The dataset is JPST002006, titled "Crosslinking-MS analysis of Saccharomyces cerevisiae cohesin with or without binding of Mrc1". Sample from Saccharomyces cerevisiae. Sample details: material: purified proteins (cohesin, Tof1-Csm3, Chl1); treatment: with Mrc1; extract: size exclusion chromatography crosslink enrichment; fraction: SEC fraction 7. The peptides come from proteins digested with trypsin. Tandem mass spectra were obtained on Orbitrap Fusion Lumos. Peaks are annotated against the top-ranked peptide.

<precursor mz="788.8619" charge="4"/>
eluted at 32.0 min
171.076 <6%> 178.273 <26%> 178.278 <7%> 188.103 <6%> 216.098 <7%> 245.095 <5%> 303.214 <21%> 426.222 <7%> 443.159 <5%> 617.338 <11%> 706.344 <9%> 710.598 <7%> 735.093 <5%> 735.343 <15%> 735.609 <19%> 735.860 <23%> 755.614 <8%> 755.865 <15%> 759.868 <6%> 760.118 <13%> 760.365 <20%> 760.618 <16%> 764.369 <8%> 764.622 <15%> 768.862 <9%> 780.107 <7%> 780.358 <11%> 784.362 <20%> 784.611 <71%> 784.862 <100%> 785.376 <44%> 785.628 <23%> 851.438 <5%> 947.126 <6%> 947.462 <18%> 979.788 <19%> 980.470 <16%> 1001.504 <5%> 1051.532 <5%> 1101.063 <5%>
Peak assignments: a2 at 188.103 | b2 at 216.098 | y2 at 303.214 | y7(2+) at 426.222 | b4-NH3 at 443.159 | y5 at 617.338 | y25(4+) at 735.093 | y25(4+) 13C at 735.343 | p-H3PO4(4+) at 764.369 | p-H3PO4(4+) 13C at 764.622 | p-H2O(4+) at 784.362 | p-NH3(4+) at 784.611 | p-NH3(4+) 13C at 784.862 | y7 at 851.438 | y25(3+) at 979.788 | y18-H3PO4(2+) at 1001.504
Rank 1: QSPM[Oxidation]VEEHVTS[Phospho]AEERPIVADSFAQDKR (30%) or QSPM[Oxidation]VEEHVT[Phospho]SAEERPIVADSFAQDKR (30%)
Observed mass: 3151.418 Da